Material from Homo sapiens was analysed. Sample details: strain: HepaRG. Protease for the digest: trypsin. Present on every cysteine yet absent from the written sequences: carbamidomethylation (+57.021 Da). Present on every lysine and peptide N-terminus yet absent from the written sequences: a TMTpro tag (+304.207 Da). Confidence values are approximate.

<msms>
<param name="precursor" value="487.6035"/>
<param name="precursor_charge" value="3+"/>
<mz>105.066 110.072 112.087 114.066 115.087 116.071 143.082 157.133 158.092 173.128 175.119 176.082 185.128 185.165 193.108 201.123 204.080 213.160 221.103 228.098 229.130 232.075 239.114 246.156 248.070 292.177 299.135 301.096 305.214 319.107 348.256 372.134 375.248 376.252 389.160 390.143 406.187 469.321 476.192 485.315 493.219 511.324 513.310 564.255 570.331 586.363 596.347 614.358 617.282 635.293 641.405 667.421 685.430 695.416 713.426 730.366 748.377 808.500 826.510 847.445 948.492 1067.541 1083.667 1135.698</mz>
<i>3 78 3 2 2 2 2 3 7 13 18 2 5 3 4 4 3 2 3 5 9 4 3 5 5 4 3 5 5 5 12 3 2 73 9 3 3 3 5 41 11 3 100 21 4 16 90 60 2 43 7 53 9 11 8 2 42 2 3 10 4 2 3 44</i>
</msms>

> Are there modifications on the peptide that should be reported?
The answer is no.

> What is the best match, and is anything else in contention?
AHTVLAASCAR
ID confidence: 99%

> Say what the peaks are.
110.072 [immonium H], 112.087 [immonium R-NH3], 115.087 [AA-CO internal], 143.082 [AA internal], 157.133 [LA-CO internal], 158.092 [y1-NH3+], 173.128 [TV-CO internal], 175.119 [y1+], 185.128 [LA internal], 185.165 [VL-CO internal], 201.123 [TV internal], 204.080 [CA-CO internal], 213.160 [VL internal], 221.103 [HT-H2O internal], 229.130 [y2-NH3+], 232.075 [CA internal], 239.114 [HT internal], 246.156 [y2+], 248.070 [SC internal], 301.096 [ASC-H2O internal], 305.214 [tag ion], 319.107 [ASC internal], 348.256 [a1+], 376.252 [b1+], 389.160 [y3-NH3+], 390.143 [AASC internal], 406.187 [y3+], 476.192 [y4-NH3+], 485.315 [a2+], 493.219 [y4+], 513.310 [b2+], 564.255 [y5+], 586.363 [a3+], 596.347 [b3-H2O+], 614.358 [b3+], 617.282 [y6-H2O+], 635.293 [y6+], 685.430 [a4+], 695.416 [b4-H2O+], 713.426 [b4+], 730.366 [y7-H2O+], 748.377 [y7+], 808.500 [b5-H2O+], 826.510 [b5+], 847.445 [y8+], 948.492 [y9+], 1067.541 [y10-H2O+]

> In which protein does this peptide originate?
Protein THEM6 (THEM6, Q8WUY1), residues 96 to 106.

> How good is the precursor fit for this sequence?
That is an error of -0.2 ppm, since the calculated m/z is 487.6036.